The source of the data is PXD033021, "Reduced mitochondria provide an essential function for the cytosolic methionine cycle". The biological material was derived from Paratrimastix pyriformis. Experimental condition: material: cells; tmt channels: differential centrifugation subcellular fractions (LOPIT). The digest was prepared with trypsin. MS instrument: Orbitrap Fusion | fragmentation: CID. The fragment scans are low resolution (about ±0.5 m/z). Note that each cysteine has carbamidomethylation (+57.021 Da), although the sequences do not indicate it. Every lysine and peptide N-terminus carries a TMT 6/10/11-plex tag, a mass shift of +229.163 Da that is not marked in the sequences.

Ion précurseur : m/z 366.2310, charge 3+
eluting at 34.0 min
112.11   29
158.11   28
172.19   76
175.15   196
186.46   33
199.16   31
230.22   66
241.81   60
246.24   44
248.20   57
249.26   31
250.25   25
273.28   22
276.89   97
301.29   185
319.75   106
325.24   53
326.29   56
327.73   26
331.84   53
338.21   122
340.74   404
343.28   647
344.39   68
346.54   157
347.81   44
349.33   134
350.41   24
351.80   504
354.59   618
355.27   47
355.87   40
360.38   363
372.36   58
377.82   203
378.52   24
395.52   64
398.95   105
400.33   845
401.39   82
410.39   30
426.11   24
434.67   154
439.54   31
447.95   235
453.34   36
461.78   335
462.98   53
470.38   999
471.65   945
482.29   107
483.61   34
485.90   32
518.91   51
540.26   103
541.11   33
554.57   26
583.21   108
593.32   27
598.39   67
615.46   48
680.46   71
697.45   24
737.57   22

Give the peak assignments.
175.15 y1; 246.24 y2; 273.28 a1; 301.29 b1; 343.28 y3; 349.33 y6^2; 360.38 precursor-H2O^3; 372.36 a2; 377.82 b5^2; 398.95 y7^2; 400.33 b2; 401.39 b2 isotope; 461.78 b7^2; 482.29 y4-NH3; 598.39 b4; 697.45 y6

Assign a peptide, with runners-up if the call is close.
AVPTRPAR
Assignment confidence: secure, 99%

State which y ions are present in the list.
y1, y2, y3, y6 and y7.